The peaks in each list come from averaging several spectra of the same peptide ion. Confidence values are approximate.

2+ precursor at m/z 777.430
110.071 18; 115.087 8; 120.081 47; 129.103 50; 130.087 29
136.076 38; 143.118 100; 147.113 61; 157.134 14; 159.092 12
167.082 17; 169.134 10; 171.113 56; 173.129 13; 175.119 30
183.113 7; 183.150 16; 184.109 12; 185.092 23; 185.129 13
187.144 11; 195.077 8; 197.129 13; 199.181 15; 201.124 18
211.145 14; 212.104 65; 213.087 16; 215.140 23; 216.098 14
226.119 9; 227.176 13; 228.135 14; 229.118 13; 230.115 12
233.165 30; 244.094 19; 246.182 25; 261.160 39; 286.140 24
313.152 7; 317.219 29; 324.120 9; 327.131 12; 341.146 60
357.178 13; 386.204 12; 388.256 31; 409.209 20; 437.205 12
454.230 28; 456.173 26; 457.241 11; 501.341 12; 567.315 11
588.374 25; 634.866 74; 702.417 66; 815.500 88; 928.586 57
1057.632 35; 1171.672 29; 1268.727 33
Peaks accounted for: 147.11 = y1 +K, 246.18 = y2 +V, 317.22 = y3 +A, 388.26 = y4 +A, 501.34 = y5 +L, 588.37 = y6 +S, 702.42 = y7 +N, 815.50 = y8 +L, 928.59 = y9 +L, 1057.63 = y10 +E, 1171.67 = y11 +N, 1268.73 = y12 +P, 634.87 = y12^2+, 171.11 = b2 +GI, 286.14 = b3 +D, 129.10 = y1-H2O, 130.09 = y1-NH3, 143.12 = a2, 157.13 = internal LA-CO, 173.13 = internal SL-CO, 183.11 = internal SL-H2O, 184.11 = internal PN-CO, 185.09 = internal DP-CO, 185.13 = internal LA, 199.18 = internal LL-CO, 201.12 = internal SL, 212.10 = internal PN, 213.09 = internal DP, 216.10 = internal NE-CO, 227.18 = internal LL, 228.14 = internal LN, 229.12 = internal ID, 244.09 = internal NE, 327.13 = internal DPN, 341.15 = internal PNE, 357.18 = internal NEL, 386.20 = internal NSLA, 454.23 = internal PNEL, 456.17 = internal DPNE, 567.32 = internal PNELL
Proposed peptides: {"GIDPNELLNSLAAVK": "99%"}
Formula: C68H116N18O23; Matched intensity: 75%; Bond coverage: 13 of 14; Protein: DNA-binding protein H-NS (hns, P0ACF8); Position in protein: 69-83; Organism: Escherichia coli; Order not shown by the fragments: G1-I2

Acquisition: The sample originates from Escherichia coli. Precursor fragmentation: HCD.